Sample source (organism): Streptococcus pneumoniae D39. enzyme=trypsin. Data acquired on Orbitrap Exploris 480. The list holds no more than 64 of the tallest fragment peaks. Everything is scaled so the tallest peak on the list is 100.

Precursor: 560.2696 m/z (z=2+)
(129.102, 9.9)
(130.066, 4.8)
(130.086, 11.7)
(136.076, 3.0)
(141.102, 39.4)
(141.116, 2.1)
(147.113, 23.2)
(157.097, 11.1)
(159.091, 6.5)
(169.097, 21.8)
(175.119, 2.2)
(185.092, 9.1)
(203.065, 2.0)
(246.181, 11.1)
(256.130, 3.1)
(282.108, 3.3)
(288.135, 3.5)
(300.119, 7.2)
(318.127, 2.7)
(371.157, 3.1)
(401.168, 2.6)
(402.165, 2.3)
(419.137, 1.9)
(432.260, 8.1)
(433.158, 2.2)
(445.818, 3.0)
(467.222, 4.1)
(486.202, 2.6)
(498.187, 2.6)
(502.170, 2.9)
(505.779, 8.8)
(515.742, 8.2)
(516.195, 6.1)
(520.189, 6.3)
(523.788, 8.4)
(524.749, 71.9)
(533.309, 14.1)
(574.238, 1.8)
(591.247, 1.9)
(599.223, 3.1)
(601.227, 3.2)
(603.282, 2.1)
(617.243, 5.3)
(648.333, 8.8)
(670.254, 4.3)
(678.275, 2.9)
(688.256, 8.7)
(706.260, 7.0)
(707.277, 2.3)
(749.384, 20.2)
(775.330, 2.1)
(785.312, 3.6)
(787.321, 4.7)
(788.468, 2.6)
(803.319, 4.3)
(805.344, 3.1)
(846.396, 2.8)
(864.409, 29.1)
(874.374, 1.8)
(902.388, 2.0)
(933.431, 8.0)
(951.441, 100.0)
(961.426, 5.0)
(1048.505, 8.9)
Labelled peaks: 951.441 y8 | 524.749 y9^2+ | 141.102 a2 | 864.409 y7 | 147.113 y1 | 169.097 b2 | 749.384 y6 | 533.309 y4 | 130.086 y1-NH3 | 157.097 internal-PS-CO | 246.181 y2 | 129.102 y1-H2O | 185.092 internal-PS | 1048.505 y9 | 648.333 y5 | 515.742 y9-H2O^2+ | 432.260 y3 | 933.431 y8-H2O | 300.119 internal-PSD | 159.091 imm(W) | 516.195 internal-PSDTD | 617.243 internal-PSDTDT | 467.222 y8-H2O^2+ | 288.135 internal-TW | 282.108 internal-PSD-H2O | 371.157 b4 | 256.130 b3 | 846.396 y7-H2O | 318.127 internal-TDT | 401.168 internal-PSDT | 433.158 internal-DTDT | 203.065 internal-SD
Ranked matches:
  APSDTDTWVK (99%)
Molecular formula: C49H74N12O18
Calculated monoisotopic mass: 1118.5244 Da
Matched intensity: 80%
Cleavages seen: 9 of 9
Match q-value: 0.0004
Protein's organism: Streptococcus pneumoniae